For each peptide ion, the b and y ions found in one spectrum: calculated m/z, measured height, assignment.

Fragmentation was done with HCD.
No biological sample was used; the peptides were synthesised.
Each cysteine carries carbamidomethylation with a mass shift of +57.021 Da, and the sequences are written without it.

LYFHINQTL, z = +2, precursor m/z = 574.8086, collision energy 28
132.102,57 "y1"
233.150,71 "y2"
277.155,47 "b2"
361.208,7 "y3"
458.737,30 "b7^2+"
509.261,34 "b8^2+"
561.282,36 "b4"
674.366,34 "b5"
788.409,59 "b6"
872.462,29 "y7"
916.468,100 "b7"
1017.515,31 "b8"
1035.526,15 "y8"

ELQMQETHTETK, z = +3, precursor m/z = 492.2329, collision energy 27
147.113,8 "y1"
243.134,6 "b2"
248.160,30 "y2"
308.158,5 "y5^2+"
358.682,8 "y6^2+"
371.193,2 "b3"
377.203,4 "y3"
423.204,18 "y7^2+"
487.233,29 "y8^2+"
552.753,100 "y9^2+"
615.310,10 "y5"
616.782,19 "y10^2+"
673.324,4 "y11^2+"
716.357,16 "y6"
845.400,24 "y7"
973.458,10 "y8"
1104.499,2 "y9"

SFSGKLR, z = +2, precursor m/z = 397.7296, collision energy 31
175.119,11 "y1"
235.108,13 "b2"
237.163,3 "y4^2+"
280.679,18 "y5^2+"
288.203,5 "y2"
322.140,1 "b3"
354.214,9 "y6^2+"
416.298,3 "y3"
473.319,23 "y4"
560.352,100 "y5"
707.420,3 "y6"

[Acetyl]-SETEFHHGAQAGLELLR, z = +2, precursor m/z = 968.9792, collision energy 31
130.050,2 "b1"
175.119,25 "y1"
259.092,3 "b2"
288.203,4 "y2"
360.140,16 "b3"
401.287,11 "y3"
489.183,32 "b4"
530.330,3 "y4"
582.828,29 "y11^2+"
636.251,9 "b5"
647.776,4 "b12^2+"
651.357,25 "y12^2+"
700.435,11 "y6"
724.891,13 "y13^2+"
768.839,8 "b14^2+"
771.472,11 "y7"
773.310,37 "b6"
789.413,8 "y14^2+"
825.381,4 "b15^2+"
839.937,15 "y15^2+"
899.531,14 "y8"
904.458,6 "y16^2+"
910.369,16 "b7"
967.390,6 "b8"
970.568,15 "y9"
1027.589,100 "y10"
1038.427,4 "b9"
1164.648,90 "y11"
1166.486,5 "b10"
1301.707,21 "y12"
1448.776,6 "y13"

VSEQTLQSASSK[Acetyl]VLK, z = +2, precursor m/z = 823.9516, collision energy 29
147.113,11 "y1"
187.108,8 "b2"
260.197,16 "y2"
316.150,7 "b3"
359.265,12 "y3"
444.209,10 "b4"
529.371,8 "y4"
545.257,13 "b5"
616.403,13 "y5"
658.341,10 "b6"
666.380,3 "y12^2+"
703.435,32 "y6"
774.472,35 "y7"
786.399,5 "b7"
861.504,100 "y8"
989.563,86 "y9"
1102.647,54 "y10"
1203.694,46 "y11"
1331.753,7 "y12"
1460.796,3 "y13"

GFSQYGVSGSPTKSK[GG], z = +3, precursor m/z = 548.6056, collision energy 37
205.097,34 "b2"
261.156,12 "y1"
292.129,14 "b3"
337.695,41 "y5^2+"
348.188,34 "y2"
381.211,3 "y6^2+"
420.188,3 "b4"
476.283,33 "y3"
577.330,26 "y4"
583.251,3 "b5"
640.273,3 "b6"
674.383,100 "y5"
761.415,15 "y6"
818.437,18 "y7"
905.469,34 "y8"
1004.537,5 "y9"
1061.559,8 "y10"
1224.622,5 "y11"

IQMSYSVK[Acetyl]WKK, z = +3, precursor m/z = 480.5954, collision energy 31
147.113,30 "y1"
242.150,48 "b2"
275.208,27 "y2"
316.200,5 "y4^2+"
365.734,5 "y5^2+"
373.190,4 "b3"
409.250,23 "y6^2+"
460.222,1 "b4"
461.287,45 "y3"
490.782,45 "y7^2+"
534.298,58 "y8^2+"
599.818,78 "y9^2+"
631.393,77 "y4"
663.847,14 "y10^2+"
730.461,39 "y5"
817.493,100 "y6"
980.556,42 "y7"
1067.588,66 "y8"
1198.629,4 "y9"

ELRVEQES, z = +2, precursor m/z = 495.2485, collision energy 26
106.050,46 "y1"
235.092,15 "y2"
378.206,15 "b6^2+"
442.727,21 "b7^2+"
498.303,10 "b4"
627.346,46 "b5"
747.363,16 "y6"
755.405,100 "b6"
884.447,56 "b7"

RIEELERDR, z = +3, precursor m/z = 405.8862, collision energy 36
175.119,100 "y1"
223.627,35 "y3^2+"
270.192,31 "b2"
288.148,4 "y4^2+"
290.146,34 "y2"
344.690,51 "y5^2+"
399.235,81 "b3"
409.212,20 "y6^2+"
463.756,9 "b7^2+"
473.733,31 "y7^2+"
521.270,19 "b8^2+"
528.278,94 "b4"
530.275,75 "y8^2+"
575.290,2 "y4"
641.362,13 "b5"
688.374,1 "y5"
770.404,10 "b6"
817.416,1 "y6"

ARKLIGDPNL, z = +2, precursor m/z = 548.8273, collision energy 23
246.145,4 "y2"
343.198,90 "y3"
356.240,1 "b3"
377.732,4 "b7^2+"
426.259,4 "b8^2+"
458.225,2 "y4"
469.325,4 "b4"
483.280,37 "b9^2+"
515.246,4 "y5"
582.409,13 "b5"
628.330,3 "y6"
639.430,4 "b6"
754.457,100 "b7"
851.510,2 "b8"
869.509,1 "y8"
965.553,2 "b9"